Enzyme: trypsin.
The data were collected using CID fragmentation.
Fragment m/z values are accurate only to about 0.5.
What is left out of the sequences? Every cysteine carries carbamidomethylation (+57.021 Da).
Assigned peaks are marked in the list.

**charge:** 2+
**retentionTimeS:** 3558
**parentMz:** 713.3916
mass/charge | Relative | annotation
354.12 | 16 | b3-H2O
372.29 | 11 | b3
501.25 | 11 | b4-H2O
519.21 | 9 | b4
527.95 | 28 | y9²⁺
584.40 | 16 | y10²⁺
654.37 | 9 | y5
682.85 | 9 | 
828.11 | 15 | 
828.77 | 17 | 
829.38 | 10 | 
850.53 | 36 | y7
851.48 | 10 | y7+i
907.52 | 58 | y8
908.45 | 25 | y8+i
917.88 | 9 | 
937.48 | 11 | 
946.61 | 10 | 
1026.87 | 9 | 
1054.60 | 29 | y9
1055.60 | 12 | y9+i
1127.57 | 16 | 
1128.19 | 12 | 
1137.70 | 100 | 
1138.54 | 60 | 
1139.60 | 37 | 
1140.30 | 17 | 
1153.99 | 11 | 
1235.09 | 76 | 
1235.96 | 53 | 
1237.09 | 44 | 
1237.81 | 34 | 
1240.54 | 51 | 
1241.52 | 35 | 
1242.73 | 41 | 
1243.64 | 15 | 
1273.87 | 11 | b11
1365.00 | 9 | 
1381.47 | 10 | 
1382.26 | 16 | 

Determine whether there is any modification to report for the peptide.
Yes, the peptide bears oxidation on M8 and a heavy SILAC label on K12.

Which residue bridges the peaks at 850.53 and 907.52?
The interval measures 56.99 and matches glycine (G), residue mass 57.02.

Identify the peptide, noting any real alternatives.
EEIFGPVM[Oxidation]QILK[Label:13C(6)]
Chance of being right: 98%

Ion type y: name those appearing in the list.
y5, y7, y8, y9 and y10.

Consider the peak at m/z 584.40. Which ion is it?
Ion y10²⁺ is the peak at m/z 584.40: the last 10 residues (IFGPVMQILK), charge 2+.

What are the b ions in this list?
b3, b4 and b11.

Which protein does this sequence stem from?
Aldehyde dehydrogenase, mitochondrial (Aldh2, P47738), residues 417 to 428.